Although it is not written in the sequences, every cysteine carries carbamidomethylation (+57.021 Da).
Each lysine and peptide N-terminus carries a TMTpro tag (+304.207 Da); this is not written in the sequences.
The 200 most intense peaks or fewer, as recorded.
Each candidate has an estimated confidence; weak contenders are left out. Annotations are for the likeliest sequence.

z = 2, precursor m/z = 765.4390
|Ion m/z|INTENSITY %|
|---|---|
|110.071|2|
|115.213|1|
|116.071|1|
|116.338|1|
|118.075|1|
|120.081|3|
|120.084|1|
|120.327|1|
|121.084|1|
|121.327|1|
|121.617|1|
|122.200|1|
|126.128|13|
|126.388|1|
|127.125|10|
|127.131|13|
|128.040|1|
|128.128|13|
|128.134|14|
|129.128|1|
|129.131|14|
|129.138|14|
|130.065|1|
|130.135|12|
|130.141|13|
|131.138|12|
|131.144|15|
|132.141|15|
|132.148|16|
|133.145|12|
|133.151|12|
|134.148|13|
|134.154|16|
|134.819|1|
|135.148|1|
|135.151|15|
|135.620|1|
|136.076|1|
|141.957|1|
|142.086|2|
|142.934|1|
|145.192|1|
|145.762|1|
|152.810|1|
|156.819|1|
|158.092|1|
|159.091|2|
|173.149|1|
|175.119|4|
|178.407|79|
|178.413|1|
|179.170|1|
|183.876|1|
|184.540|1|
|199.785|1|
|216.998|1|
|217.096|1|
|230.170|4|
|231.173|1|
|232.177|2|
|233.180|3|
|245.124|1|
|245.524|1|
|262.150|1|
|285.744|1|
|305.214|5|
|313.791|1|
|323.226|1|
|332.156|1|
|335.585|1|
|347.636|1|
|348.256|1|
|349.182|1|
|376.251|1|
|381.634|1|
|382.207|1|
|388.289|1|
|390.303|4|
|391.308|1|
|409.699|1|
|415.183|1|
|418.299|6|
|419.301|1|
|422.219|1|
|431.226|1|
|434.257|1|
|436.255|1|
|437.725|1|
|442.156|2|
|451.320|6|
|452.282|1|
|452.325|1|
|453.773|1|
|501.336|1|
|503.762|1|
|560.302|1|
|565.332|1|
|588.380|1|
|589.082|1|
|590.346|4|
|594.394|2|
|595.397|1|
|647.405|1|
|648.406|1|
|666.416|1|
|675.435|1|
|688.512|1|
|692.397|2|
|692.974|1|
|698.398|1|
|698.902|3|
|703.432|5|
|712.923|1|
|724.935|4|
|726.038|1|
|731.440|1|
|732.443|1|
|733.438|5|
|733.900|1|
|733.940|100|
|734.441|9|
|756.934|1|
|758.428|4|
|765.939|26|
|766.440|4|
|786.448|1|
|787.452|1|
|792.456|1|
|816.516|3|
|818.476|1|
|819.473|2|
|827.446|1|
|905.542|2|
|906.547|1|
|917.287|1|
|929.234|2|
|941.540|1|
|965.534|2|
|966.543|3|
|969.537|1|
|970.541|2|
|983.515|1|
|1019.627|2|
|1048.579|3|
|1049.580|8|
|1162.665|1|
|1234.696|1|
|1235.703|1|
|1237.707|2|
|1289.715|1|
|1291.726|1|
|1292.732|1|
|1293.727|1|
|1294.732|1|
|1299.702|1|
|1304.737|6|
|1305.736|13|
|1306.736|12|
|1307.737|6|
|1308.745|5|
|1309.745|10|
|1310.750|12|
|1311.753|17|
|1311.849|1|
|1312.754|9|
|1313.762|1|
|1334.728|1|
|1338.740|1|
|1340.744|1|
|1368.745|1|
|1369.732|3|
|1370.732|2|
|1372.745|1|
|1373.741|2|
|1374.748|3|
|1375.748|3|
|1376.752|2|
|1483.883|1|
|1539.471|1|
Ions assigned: y1 = 175.119; y2 = 262.150; y3 = 349.182; y7 = 731.440; y8 = 818.476; y9 = 965.534; b1 = 418.299; b2 = 565.332; b6 = 969.537; y1-NH3 = 158.092; y2-NH3 = 245.124; y3-NH3 = 332.156; y4-NH3 = 431.226; y10-CH4SO = 1048.579; b2-CH4SO = 501.336; b3-CH4SO = 648.406; b5-CH4SO = 792.456; b6-CH4SO = 905.542; a1 = 390.303; a6 = 941.540; prec-CH4SO++ = 733.438; prec-NH3++ = 756.934; immonium F = 120.081; whole tag = 305.214; tag reporter = 126.128; tag reporter = 127.125; tag reporter = 127.131; tag reporter = 128.128; tag reporter = 128.134; tag reporter = 129.128; tag reporter = 129.131; tag reporter = 129.138; tag reporter = 130.135; tag reporter = 130.141; tag reporter = 131.138; tag reporter = 131.144; tag reporter = 132.141; tag reporter = 132.148; tag reporter = 133.145; tag reporter = 133.151; tag reporter = 134.148; tag reporter = 134.154; tag reporter = 135.148; tag reporter = 135.151; immonium F 13C = 121.084; a1 13C = 391.308; b1 13C = 419.301; y7 13C = 732.443; b6-CH4SO 13C = 906.547
Match: LM[+15.9949]FSGLLVSSR
Assignment confidence: 90%
Close rivals: -
Mods: oxidation on M2
Molecular formula: C62[13C]7H117N15[15N]2O19S
Theoretical neutral mass: 1528.8608 Da
Precursor error: +1.7 ppm
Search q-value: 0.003
Observed mass: 1528.863 Da
Order not fixed by the main ion series: G5-L6, L7-V8

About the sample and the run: This one is from Homo sapiens. Digestion protease: trypsin. The measurements used Orbitrap Fusion Lumos as the mass spectrometer and HCD for fragmentation.